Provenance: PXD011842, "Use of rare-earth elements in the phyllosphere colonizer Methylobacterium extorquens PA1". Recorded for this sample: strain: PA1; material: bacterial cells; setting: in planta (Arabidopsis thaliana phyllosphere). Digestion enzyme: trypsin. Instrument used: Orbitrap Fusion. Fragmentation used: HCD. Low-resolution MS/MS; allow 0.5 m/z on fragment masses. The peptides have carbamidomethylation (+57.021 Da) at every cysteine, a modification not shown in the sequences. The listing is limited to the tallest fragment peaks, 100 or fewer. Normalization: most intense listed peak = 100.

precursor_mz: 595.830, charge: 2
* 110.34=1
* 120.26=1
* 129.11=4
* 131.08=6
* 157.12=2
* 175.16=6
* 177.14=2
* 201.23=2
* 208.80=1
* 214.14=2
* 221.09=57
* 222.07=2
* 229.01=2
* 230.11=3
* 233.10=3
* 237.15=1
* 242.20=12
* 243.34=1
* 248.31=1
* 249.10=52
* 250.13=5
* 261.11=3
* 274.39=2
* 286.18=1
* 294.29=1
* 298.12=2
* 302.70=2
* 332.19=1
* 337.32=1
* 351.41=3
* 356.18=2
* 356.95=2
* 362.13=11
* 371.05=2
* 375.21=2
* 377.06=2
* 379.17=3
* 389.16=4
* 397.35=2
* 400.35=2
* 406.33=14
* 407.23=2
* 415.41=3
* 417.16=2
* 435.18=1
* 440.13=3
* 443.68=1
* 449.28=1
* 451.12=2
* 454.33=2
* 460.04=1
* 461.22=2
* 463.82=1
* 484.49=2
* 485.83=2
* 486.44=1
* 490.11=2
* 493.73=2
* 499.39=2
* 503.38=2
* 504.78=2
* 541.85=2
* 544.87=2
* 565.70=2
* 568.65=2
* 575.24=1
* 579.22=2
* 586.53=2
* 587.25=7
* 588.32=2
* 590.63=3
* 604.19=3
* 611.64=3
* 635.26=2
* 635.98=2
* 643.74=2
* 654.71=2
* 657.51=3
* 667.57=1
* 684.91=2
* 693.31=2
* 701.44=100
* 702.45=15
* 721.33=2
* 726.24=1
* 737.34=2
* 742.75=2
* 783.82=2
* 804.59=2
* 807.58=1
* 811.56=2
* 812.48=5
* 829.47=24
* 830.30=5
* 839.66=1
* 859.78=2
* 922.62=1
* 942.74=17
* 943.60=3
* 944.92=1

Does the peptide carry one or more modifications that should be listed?
No, there is none to report.

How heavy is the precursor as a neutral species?
Computed: 1189.645 Da. Method: (m/z − 1.00728) × 2.

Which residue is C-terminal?
R, arginine.

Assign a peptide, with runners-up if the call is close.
{"TFIQPTQTVR": "near certain, 99%"}

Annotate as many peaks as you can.
y1 (175.16); a2 (221.09); b2 (249.10); y5++ (302.70); b3 (362.13); y3 (375.21); y7-H2O++ (406.33); y7++ (415.41); y5 (604.19); y6 (701.44); y6 isotope (702.45); y7-NH3 (812.48); y7 (829.47); y7 isotope (830.30); y8 (942.74); y8 isotope (943.60)

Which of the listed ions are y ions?
y1, y3, y5, y6, y7 and y8.

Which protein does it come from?
Amidophosphoribosyltransferase (purF, A0A1S1P706), residues 335 to 344.